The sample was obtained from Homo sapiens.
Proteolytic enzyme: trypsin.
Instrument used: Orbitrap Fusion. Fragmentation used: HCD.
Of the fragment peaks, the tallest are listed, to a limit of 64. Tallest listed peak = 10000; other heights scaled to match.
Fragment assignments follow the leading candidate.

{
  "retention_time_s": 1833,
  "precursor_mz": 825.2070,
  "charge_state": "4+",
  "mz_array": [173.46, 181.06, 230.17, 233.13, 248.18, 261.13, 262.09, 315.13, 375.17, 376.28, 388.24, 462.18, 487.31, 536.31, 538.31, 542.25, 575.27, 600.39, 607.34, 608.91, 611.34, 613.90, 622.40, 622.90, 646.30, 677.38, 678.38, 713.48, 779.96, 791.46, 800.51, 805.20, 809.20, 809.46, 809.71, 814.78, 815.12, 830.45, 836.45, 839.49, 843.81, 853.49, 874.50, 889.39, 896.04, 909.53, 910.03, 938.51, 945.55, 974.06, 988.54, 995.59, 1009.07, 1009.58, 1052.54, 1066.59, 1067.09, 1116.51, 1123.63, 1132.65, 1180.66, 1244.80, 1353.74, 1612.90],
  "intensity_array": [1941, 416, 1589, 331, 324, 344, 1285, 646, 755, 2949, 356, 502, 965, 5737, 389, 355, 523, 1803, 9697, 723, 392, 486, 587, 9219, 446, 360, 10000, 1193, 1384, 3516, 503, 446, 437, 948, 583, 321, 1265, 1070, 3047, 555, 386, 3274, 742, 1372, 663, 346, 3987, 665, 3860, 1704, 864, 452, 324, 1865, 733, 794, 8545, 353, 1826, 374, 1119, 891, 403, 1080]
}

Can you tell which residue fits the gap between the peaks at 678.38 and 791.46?
Subtraction gives 113.08, which matches the residue mass of leucine or isoleucine (L/I) (113.08).

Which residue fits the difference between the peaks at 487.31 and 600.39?
Gap: 113.08 | Match: leucine or isoleucine (L/I) | Residue mass: 113.08

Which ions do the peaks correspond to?
y(1) 376.28 | y(2) 536.31 | y(3) 607.34 | y(4) 678.38 | y(5) 791.46 | y(6) 938.51 | y(7) 1052.54 | b(2) 388.24 | b(3) 487.31 | b(4) 600.39 | b(5) 713.48 | b(6) 800.51 | b(8) 1244.80 | b(8)++ 622.90 | b(11)++ 779.96 | b(12)++ 853.49 | b(13)++ 910.03 | b(14)++ 945.55 | b(15)++ 974.06 | b(16)++ 1009.58 | b(17)++ 1067.09 | b(18)++ 1123.63 | b(19)++ 1180.66 | y(6)-CH4SO 874.50 | y(7)-CH4SO 988.54 | b(8)-H2O++ 613.90 | parent-CH4SO++++ 809.20 | int M(ox)L-CO 233.13 | int M(ox)L 261.13 | int NM(ox) 262.09 | int AGAD 315.13 | int INM(ox) 375.17 | int PGC(cam)F 462.18 | int PGC(cam)FI 575.27 | int PGC(cam)FIA 646.30 | tag ion 230.17 | parent-CH4SO++++ isotope 809.46 | parent-CH4SO++++ 2nd isotope 809.71

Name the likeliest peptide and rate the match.
(tmt)-SAVLISSK(tmt)PGC(cam)FIAGADINM(ox)LAAC(cam)K(tmt) - high